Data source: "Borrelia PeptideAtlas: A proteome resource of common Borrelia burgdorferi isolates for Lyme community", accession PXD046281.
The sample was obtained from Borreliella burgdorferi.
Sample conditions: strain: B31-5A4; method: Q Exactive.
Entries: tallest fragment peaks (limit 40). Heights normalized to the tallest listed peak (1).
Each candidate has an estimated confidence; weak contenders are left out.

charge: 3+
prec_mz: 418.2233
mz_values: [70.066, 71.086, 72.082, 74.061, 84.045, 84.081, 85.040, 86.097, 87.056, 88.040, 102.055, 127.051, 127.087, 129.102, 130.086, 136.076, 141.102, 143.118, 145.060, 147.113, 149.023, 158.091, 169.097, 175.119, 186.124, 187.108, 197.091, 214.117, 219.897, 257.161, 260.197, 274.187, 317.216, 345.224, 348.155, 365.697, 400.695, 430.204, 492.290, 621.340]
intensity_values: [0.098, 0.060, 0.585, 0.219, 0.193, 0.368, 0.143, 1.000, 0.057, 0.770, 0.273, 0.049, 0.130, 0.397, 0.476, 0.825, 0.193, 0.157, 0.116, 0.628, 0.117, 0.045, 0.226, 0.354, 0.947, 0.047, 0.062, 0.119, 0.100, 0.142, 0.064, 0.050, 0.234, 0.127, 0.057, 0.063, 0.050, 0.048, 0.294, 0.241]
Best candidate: no reliable match